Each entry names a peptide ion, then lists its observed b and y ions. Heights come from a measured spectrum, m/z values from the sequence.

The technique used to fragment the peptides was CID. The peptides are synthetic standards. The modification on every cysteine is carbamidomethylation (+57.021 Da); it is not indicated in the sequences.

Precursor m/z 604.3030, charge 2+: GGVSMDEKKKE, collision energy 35
(276.155,6.00%) <y2>
(301.151,2.00%) <b4>
(404.250,5.00%) <y3>
(432.191,2.00%) <b5>
(454.231,2.00%) <y7++>
(497.747,14.00%) <y8++>
(530.776,100.00%) <b10++>
(532.345,10.00%) <y4>
(547.218,9.00%) <b6>
(661.388,8.00%) <y5>
(776.415,8.00%) <y6>
(804.356,6.00%) <b8>
(907.455,5.00%) <y7>
(932.451,15.00%) <b9>
(994.487,5.00%) <y8>

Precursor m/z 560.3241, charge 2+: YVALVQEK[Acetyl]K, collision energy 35
(263.139,29.00%) <b2>
(317.218,5.00%) <y2>
(334.176,17.00%) <b3>
(429.258,8.00%) <y7++>
(446.261,11.00%) <y3>
(447.260,18.99%) <b4>
(478.792,1.00%) <y8++>
(546.329,18.99%) <b5>
(574.320,29.00%) <y4>
(673.388,39.99%) <y5>
(674.387,12.00%) <b6>
(786.472,26.00%) <y6>
(803.430,4.00%) <b7>
(857.509,100.00%) <y7>
(956.578,4.00%) <y8>
(973.535,12.00%) <b8>

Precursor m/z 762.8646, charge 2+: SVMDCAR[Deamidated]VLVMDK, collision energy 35
(262.140,10.00%) <y2>
(318.148,5.00%) <b3>
(393.180,58.98%) <y3>
(433.175,4.00%) <b4>
(492.249,68.02%) <y4>
(546.781,3.00%) <y9++>
(593.206,4.00%) <b5>
(604.294,4.00%) <y10++>
(605.333,48.00%) <y5>
(632.298,1.00%) <b11++>
(664.243,10.00%) <b6>
(669.814,100.00%) <y11++>
(689.812,2.00%) <b12++>
(704.401,33.01%) <y6>
(719.349,4.00%) <y12++>
(821.328,10.00%) <b7>
(861.486,18.01%) <y7>
(920.396,18.99%) <b8>
(932.523,11.00%) <y8>
(1033.480,26.00%) <b9>
(1092.554,16.00%) <y9>
(1132.549,37.99%) <b10>
(1207.581,47.00%) <y10>
(1263.589,11.00%) <b11>
(1338.621,14.00%) <y11>
(1378.616,7.00%) <b12>

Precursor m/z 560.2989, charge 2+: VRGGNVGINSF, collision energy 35
(166.086,14.00%) <y1>
(253.118,35.01%) <y2>
(256.177,6.00%) <b2>
(367.161,38.99%) <y3>
(370.220,1.00%) <b4>
(377.222,4.00%) <b8++>
(434.243,15.00%) <b9++>
(477.759,79.98%) <b10++>
(480.245,7.00%) <y4>
(484.263,13.00%) <b5>
(537.267,58.01%) <y5>
(583.331,43.99%) <b6>
(636.335,9.00%) <y6>
(640.353,13.00%) <b7>
(750.378,1.00%) <y7>
(753.437,100.00%) <b8>
(807.400,1.00%) <y8>
(864.421,9.00%) <y9>
(867.480,58.01%) <b9>
(954.512,8.00%) <b10>

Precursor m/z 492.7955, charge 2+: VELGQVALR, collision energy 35
(175.119,4.00%) <y1>
(229.118,48.00%) <b2>
(229.658,2.00%) <y4++>
(288.203,9.00%) <y2>
(342.202,12.00%) <b3>
(359.240,16.00%) <y3>
(378.740,16.00%) <y7++>
(399.224,3.00%) <b4>
(443.261,4.00%) <y8++>
(458.309,14.00%) <y4>
(527.282,5.00%) <b5>
(586.367,8.00%) <y5>
(626.351,8.00%) <b6>
(643.389,40.99%) <y6>
(697.388,5.00%) <b7>
(756.473,100.00%) <y7>
(810.472,5.00%) <b8>
(885.515,3.00%) <y8>

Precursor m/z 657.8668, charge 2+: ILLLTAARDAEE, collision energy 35
(227.175,16.00%) <b2>
(277.103,9.00%) <y2>
(340.259,24.00%) <b3>
(348.140,2.00%) <y3>
(426.787,2.00%) <b8++>
(453.344,13.00%) <b4>
(463.167,10.00%) <y4>
(484.300,5.00%) <b9++>
(519.819,16.00%) <b10++>
(544.783,8.00%) <y10++>
(554.391,11.00%) <b5>
(584.340,100.00%) <b11++>
(601.325,3.00%) <y11++>
(619.268,24.00%) <y5>
(625.428,22.00%) <b6>
(690.305,45.00%) <y6>
(696.465,11.00%) <b7>
(761.342,37.01%) <y7>
(852.567,29.00%) <b8>
(862.390,62.01%) <y8>
(967.594,9.00%) <b9>
(975.474,26.00%) <y9>
(1038.631,60.99%) <b10>
(1088.558,27.00%) <y10>
(1167.673,46.00%) <b11>

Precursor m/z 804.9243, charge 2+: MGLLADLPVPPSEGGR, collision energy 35
(289.162,1.00%) <y3>
(302.153,2.00%) <b3>
(415.237,2.00%) <b4>
(486.274,3.00%) <b5>
(601.301,9.00%) <b6>
(602.289,3.00%) <y6>
(654.351,2.00%) <y13++>
(699.342,83.01%) <y7>
(714.385,41.99%) <b7>
(798.410,1.00%) <y8>
(895.463,100.00%) <y9>
(910.507,50.00%) <b9>
(1008.547,12.00%) <y10>
(1123.574,12.00%) <y11>
(1191.644,1.00%) <b12>
(1194.611,8.00%) <y12>
(1320.687,2.00%) <b13>